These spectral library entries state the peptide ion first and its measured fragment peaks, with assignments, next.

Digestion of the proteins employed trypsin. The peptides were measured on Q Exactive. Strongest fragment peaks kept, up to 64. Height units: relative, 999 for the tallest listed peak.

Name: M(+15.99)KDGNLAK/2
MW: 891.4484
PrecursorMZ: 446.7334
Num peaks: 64
129.103 819 y1-H2O
130.087 396 y1-NH3
139.087 64
141.102 38
147.113 390 y1
149.024 184
149.045 176
165.103 19
167.034 23
167.056 400
167.082 33
169.053 52
172.072 38
184.109 57
195.114 33
200.140 50 y2-H2O
212.140 132 b2-CH4SO
218.151 228 y2
223.064 51
226.043 76
269.089 23
276.139 34 b2
283.652 22
285.156 61 int. GNL
287.098 171 int. DGN
301.076 23
310.139 22
325.987 24
327.166 22 b3-CH4SO
331.234 58 y3
335.104 65
341.019 22
342.018 122
343.998 104
344.996 57
359.029 402
361.027 620
363.692 27
372.188 44
400.183 76 int. DGNL
406.223 33
444.247 28
449.080 139
454.197 38
481.205 33
498.232 27 b5-CH4SO
502.305 203 y5
517.206 21
538.261 28
562.232 168 b5
583.313 25
594.292 34
599.315 20 y6-H2O
600.298 30 y6-NH3
611.313 42 b6-CH4SO
617.326 430 y6
627.312 25
630.293 78
637.330 24
652.964 66
675.317 41 b6
719.052 999
745.424 113 y7
755.412 21
Estimated confidence: 99%

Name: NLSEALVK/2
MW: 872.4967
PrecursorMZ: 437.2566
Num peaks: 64
102.055 31 imm(E)
110.072 21
120.081 136
128.107 46
130.087 248 y1-NH3
136.076 84
138.091 74
141.102 146
147.113 417 y1
155.118 302
157.133 33
173.128 999
175.118 48
176.107 20
183.113 348
185.129 59
185.164 77
189.087 53
197.128 30
200.140 925 a2
201.087 57
201.123 238
211.107 65 b2-NH3
213.161 21
214.119 110
216.135 34
217.082 333
228.134 125 b2
228.169 26 y2-H2O
234.145 68
246.181 300 y2
256.129 40
257.197 443
263.104 19
270.108 42 int. SEA-H2O
281.113 104
288.120 764 int. SEA
291.165 97
296.160 24 int. EAL-H2O
314.173 31 int. EAL
340.150 53
342.171 20
348.188 241
359.267 100 y3
373.208 112
383.193 43
385.222 21
401.204 259 int. LSEA
410.158 20
411.187 50
430.302 135 y4
444.061 26
461.272 156
475.233 19
481.191 112
541.335 18 y5-H2O
558.289 70
559.346 25 y5
575.315 228
594.284 19
646.377 344 y6
656.370 26
674.384 318
769.439 29
Estimated confidence: 99%

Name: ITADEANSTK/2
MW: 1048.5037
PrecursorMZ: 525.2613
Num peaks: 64
101.071 70
102.056 89 imm(E)
120.081 102
125.108 56
129.103 631 y1-H2O
130.087 158 y1-NH3
141.066 78
142.123 617
145.098 277 int. TA-CO
147.113 319 y1
152.107 131
155.082 95 int. TA-H2O
159.077 42 int. AD-CO
169.133 62
173.093 147 int. TA
183.077 29 int. EA-H2O
186.088 37 int. AN
187.072 154 int. AD
187.145 952 a2
197.129 459 b2-H2O
201.087 92 int. EA
202.082 29 int. NS
215.139 389 b2
217.081 31 int. DE-CO
218.151 71
230.150 44 y2-H2O
240.098 38
240.134 34
241.119 29
245.077 99 int. DE
248.161 169 y2
268.168 40 b3-H2O
273.120 26 int. ANS
282.145 35
288.119 77 int. TAD
297.120 62
298.103 35 int. ADE-H2O
316.115 237 int. ADE
319.198 76
329.146 85
335.193 311 y3
387.152 50 int. ADEA
432.211 84 y4-NH3
440.180 34
443.412 41
449.238 322 y4
488.198 41
503.244 26 y5-NH3
517.194 27
520.275 293 y5
586.289 27
588.226 33
631.306 56 y6-H2O
632.295 35 y6-NH3
649.317 428 y6
723.366 30
764.345 599 y7
794.410 153
817.369 51 y8-H2O
818.355 49 y8-NH3
835.382 999 y8
918.411 115 y9-H2O
923.441 104
936.433 839 y9
Estimated confidence: 99%